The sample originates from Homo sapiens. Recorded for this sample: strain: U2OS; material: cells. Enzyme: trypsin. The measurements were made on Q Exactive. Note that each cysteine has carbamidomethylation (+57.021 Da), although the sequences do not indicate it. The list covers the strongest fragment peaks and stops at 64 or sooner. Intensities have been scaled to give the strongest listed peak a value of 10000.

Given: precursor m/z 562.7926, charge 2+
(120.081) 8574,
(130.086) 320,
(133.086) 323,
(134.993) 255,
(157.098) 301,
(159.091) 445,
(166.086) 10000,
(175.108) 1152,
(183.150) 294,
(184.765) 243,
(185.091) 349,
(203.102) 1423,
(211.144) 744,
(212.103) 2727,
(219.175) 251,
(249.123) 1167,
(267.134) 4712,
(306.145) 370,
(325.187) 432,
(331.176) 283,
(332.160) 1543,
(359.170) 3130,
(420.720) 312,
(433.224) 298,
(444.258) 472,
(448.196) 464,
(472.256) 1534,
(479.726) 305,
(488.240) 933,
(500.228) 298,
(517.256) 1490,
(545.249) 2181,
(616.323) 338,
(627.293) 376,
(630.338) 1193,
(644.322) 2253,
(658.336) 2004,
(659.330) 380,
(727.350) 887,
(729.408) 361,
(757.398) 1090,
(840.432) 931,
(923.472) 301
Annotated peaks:
- 166.086: y1
- 120.081: immonium F
- 267.134: y2
- 359.170: internal PNF
- 212.103: internal PN
- 644.322: internal PNFWV
- 545.249: internal PNFW
- 658.336: b5
- 472.256: b4
- 203.102: internal TT
- 630.338: a5
- 249.123: y2-H2O
- 175.108: internal TT-CO
- 757.398: b6
- 840.432: b7-H2O
- 211.144: b2
- 444.258: a4
- 448.196: internal NFW
- 159.091: immonium W
- 325.187: b3
- 729.408: a6
- 185.091: internal TT-H2O
- 433.224: internal FWV
- 183.150: a2
Candidate peptides:
1. IPNFWVTTF: 99%
Molecular formula: C57H77N11O13; Precursor error: +0.4 ppm; Bond coverage: 7 of 8; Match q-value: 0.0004; Protein: Protein SET (SET, Q01105); Residues: 91-99; Organism: Homo sapiens; Measured neutral mass: 1123.571 Da